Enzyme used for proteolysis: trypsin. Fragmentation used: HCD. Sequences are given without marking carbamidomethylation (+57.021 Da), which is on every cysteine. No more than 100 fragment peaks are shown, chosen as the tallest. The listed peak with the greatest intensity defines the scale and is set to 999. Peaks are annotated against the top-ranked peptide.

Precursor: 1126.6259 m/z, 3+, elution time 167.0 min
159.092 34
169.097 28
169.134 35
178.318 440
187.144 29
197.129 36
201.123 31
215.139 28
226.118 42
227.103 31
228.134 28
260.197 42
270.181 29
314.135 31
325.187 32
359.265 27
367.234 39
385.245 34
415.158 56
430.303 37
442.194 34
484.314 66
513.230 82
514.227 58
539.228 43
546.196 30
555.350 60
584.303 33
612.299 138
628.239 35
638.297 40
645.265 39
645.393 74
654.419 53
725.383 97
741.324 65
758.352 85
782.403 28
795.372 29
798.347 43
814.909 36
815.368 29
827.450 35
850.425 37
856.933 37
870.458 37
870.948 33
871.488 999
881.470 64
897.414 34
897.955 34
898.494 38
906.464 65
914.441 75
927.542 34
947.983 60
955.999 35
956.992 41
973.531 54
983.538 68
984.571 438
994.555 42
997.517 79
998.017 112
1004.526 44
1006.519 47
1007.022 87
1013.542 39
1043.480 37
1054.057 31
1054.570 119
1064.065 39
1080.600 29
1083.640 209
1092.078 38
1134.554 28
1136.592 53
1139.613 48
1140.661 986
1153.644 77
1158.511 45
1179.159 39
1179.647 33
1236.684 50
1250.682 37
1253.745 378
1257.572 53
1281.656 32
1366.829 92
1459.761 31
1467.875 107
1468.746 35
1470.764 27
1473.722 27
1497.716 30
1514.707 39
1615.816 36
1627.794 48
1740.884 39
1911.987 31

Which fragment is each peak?
187.144 → int. TL-CO
197.129 → int. TL-H2O
201.123 → int. VT
215.139 → int. TL
227.103 → int. PE
260.197 → y2
270.181 → int. LGV
314.135 → int. PES
359.265 → y3
367.234 → int. GVIP
385.245 → int. LAVT
415.158 → int. NNGE
430.303 → y4
442.194 → int. PESQ
484.314 → int. KEIL
513.230 → int. PESQA
514.227 → b5
612.299 → int. PESQAV
628.239 → b6-NH3
645.265 → b6
645.393 → y6
741.324 → b7-NH3
758.352 → b7
798.347 → b8-NH3
815.368 → b8
870.948 → b16++
871.488 → y8
897.414 → b9-NH3
897.955 → b17-NH3++
906.464 → b17++
914.441 → b9
955.999 → b18++
984.571 → y9
997.517 → b19-H2O++
998.017 → b19-NH3++
1006.519 → b19++
1007.022 → b19++ isotope
1043.480 → b10
1054.057 → b20-H2O++
1083.640 → y10
1139.613 → b22-NH3++
1140.661 → y11
1158.511 → b11
1253.745 → y12
1257.572 → b12
1366.829 → y13
1467.875 → y14
1514.707 → b14
1627.794 → b15
1740.884 → b16

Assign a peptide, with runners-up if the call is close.
VNNGEMLGVEDVKEILAVTLLGVIPESQAVLK
Match confidence: 99%

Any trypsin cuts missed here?
1, located after K13.

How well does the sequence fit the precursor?
Expected m/z 1126.6249; deviation +0.9 ppm.

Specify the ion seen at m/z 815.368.
Ion: b8. m/z: 815.368. Corresponds to the first 8 residues (VNNGEMLG), charge 1+.

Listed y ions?
y2, y3, y4, y6, y8, y9, y10, y11, y12, y13 and y14.